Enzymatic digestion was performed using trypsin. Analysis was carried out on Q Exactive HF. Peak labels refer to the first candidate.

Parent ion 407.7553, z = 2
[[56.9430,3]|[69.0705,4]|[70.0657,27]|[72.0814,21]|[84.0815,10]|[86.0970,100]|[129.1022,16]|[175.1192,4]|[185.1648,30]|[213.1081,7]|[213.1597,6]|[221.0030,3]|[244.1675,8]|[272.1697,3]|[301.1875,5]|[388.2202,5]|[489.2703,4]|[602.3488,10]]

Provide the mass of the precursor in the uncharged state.
Neutral mass: 813.496 Da; formula: (m/z − 1.00728) × 2.

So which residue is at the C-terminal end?
The residue is lysine (K).

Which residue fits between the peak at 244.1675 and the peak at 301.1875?
They sit 57.0200 apart, and that matches glycine (G) (residue mass 57.0215).

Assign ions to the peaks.
86.0970 [imm(L/I)], 185.1648 [a2], 70.0657 [imm(P)], 72.0814 [imm(V)], 129.1022 [y1-H2O], 602.3488 [y6], 84.0815 [imm(K-NH3)], 244.1675 [y2], 213.1597 [b2], 301.1875 [y3], 388.2202 [y4], 489.2703 [y5]

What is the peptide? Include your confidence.
- IVITSGPK (prob. 98%)

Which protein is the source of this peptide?
FHA domain-containing protein (MTE01_18670, A0A4Y3QLF4, Microbacterium testaceum), residues 88 to 95 (not unique: other genes encoding it, 7).

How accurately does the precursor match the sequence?
Since the calculated m/z is 407.7553, the error works out to +0.1 ppm.